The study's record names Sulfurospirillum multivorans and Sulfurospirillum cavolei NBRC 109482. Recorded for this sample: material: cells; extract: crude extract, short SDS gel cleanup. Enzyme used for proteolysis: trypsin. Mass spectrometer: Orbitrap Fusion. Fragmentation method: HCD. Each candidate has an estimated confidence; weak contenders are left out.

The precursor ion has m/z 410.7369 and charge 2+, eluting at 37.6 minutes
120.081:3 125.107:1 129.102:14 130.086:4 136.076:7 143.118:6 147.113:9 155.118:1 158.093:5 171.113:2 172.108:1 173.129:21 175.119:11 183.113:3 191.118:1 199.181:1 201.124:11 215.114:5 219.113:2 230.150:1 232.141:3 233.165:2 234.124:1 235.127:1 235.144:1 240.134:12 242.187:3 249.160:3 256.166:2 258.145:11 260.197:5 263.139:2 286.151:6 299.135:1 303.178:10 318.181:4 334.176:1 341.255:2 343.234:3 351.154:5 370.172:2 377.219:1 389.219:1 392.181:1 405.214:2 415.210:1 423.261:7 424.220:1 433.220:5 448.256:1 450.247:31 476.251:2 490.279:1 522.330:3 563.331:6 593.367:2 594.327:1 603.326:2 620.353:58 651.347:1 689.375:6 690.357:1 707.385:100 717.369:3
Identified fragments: 175.119 y1 | 232.141 y2 | 303.178 y3 | 450.247 y4 | 563.331 y5 | 620.353 y6 | 707.385 y7 | 201.124 b2 | 258.145 b3 | 158.093 y1-NH3 | 215.114 y2-NH3 | 286.151 y3-NH3 | 433.220 y4-NH3 | 603.326 y6-NH3 | 689.375 y7-H2O | 690.357 y7-NH3 | 183.113 b2-H2O | 240.134 b3-H2O | 173.129 a2 | 230.150 a3 | 143.118 internal GL-CO | 171.113 internal GL | 191.118 internal FA-CO | 219.113 internal FA | 318.181 internal GLF | 389.219 internal GLFA | 405.214 internal SGLF | 120.081 immonium F
Rank 1: ISGLFAGR
How sure: almost certain
Formula: C37H61N11O10
Theoretical neutral mass: 819.4603 Da
Precursor error: -1.3 ppm
Matched intensity: 77%
Cleavages seen: 7 of 7
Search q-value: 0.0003
Observed mass: 819.459 Da
Residues the ladder does not order: none
Likely co-fragmented peptide: LKVPSNAVYLK (3+, m/z 411.25): 147.113 y1 | 242.187 b2 | 260.197 y2 | 341.255 b3 | 423.261 y3 | 522.330 y4 | 593.367 y5